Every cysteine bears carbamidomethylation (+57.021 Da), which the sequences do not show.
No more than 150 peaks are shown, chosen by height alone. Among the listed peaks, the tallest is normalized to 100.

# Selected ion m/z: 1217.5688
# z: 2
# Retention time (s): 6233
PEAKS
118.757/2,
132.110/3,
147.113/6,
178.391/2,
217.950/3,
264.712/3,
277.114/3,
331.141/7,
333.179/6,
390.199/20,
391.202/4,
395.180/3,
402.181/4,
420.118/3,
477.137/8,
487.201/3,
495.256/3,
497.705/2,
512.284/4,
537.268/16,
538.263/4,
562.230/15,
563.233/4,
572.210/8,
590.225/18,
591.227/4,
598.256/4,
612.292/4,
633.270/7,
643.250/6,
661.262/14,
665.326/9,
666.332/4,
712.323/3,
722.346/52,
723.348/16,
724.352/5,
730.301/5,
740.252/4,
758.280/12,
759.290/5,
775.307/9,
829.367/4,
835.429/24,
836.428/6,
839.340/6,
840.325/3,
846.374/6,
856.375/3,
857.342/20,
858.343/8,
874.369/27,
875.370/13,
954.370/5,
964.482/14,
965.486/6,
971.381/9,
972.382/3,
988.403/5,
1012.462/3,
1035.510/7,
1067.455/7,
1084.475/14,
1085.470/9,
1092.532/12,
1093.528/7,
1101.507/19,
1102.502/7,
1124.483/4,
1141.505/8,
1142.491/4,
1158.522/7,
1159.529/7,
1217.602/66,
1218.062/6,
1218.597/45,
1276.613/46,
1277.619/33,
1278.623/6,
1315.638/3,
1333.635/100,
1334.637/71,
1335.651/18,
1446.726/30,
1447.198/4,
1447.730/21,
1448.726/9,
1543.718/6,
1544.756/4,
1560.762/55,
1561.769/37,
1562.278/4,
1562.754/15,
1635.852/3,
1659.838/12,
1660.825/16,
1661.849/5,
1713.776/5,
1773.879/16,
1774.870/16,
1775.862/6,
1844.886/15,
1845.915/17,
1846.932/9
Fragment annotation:
mz,ion
147.113,y1
331.141,internal CGI
333.179,y3
390.199,y4
391.202,y4 iso1
402.181,internal CGIA
420.118,b4
477.137,b5
537.268,y5
562.230,a6
563.233,a6 iso1
572.210,b6-H2O
590.225,b6
591.227,b6 iso1
633.270,a7
643.250,b7-H2O
661.262,b7
665.326,y7
666.332,y7 iso1
722.346,y8
723.348,y8 iso1
724.352,y8 iso2
758.280,b8-NH3
759.290,b8-NH3 iso1
775.307,b8
835.429,y9
836.428,y9 iso1
846.374,a9
857.342,b9-NH3
858.343,b9-NH3 iso1
874.369,b9
875.370,b9 iso1
964.482,y10
965.486,y10 iso1
971.381,b10-NH3
972.382,b10-NH3 iso1
988.403,b10
1035.510,y11
1084.475,b11-NH3
1085.470,b11-NH3 iso1
1092.532,y12
1093.528,y12 iso1
1101.507,b11
1102.502,b11 iso1
1141.505,b12-NH3
1158.522,b12
1159.529,b12 iso1
1276.613,y14
1277.619,y14 iso1
1278.623,y14 iso2
1315.638,y15-H2O
1333.635,y15
1334.637,y15 iso1
1335.651,y15 iso2
1446.726,y16
1447.730,y16 iso1
1448.726,y16 iso2
1560.762,y17
1561.769,y17 iso1
1659.838,y18
1773.879,y19
1774.870,y19 iso1
1775.862,y19 iso2
Hits:
* GSDCGIANVNLGPSGAEIGGAFGGEK: 99%
Modified residues: only the fixed ones
Chemical formula: C101H160N30O38S
Calculated mass: 2433.1231 Da
Matched intensity: 76%
Bonds covered: 19 of 25
Residues the ladder does not order: G1-C4, P13-S14, G20-A21, G24-E25

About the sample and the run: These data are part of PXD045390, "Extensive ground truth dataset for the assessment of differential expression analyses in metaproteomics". A ground-truth metaproteomics dataset built to benchmark statistical methods for differential protein abundance. Six microbes were grown in biological quadruplicate under one or two conditions (temperature, light, medium, or closely related strains) and their peptides were mixed at defined ratios into three background matrices (mouse feces, sterile corn root, gnotobiotic mouse feces), giving 13 mixes of different complexity in quadruplicate; pure cultures were also measured. Digestion: trypsin. Setup: Orbitrap Exploris 480, HCD.